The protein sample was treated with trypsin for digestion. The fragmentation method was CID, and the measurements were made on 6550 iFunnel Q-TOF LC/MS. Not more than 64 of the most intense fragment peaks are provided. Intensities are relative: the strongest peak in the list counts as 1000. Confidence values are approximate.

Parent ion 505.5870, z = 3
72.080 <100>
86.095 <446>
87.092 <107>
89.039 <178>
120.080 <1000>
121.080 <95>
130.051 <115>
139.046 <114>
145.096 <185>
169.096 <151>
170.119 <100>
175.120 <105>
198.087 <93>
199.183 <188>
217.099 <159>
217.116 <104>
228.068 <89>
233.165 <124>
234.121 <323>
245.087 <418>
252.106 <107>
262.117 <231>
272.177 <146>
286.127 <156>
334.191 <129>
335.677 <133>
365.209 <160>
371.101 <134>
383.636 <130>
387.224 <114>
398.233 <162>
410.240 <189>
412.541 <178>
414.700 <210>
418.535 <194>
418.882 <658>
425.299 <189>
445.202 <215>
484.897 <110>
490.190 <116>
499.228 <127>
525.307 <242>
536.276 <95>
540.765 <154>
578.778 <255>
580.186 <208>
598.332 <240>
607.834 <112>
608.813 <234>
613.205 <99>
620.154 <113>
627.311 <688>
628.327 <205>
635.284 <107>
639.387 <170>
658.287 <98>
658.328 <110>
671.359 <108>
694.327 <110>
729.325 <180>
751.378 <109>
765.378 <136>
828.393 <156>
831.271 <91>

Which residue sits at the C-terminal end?
R = arginine.

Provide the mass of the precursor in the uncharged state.
1513.739 Da, which is the difference m/z − 1.00728 multiplied by 3.

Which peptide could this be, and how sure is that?
FNPAGTVVASGSHDR (prob. 0.99)

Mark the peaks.
175.12 [y1], 286.13 [y5^2], 658.29 [y6], 729.33 [y7], 828.39 [y8], 414.70 [y8^2], 578.78 [y12^2], 627.31 [y13^2], 262.12 [b2], 234.12 [a2], 72.08 [Imm-V], 120.08 [Imm-F]

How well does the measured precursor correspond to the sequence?
The m/z should be 505.5831 in theory, so the error is +7.8 ppm.

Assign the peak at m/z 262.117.
The peak at m/z 262.117 comes from b2, that is, the first 2 residues (FN), charge 1+.

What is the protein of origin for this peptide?
U5 small nuclear ribonucleoprotein 40 kDa protein (L484_000197, W9SFC3, Morus notabilis), residues 63 to 77.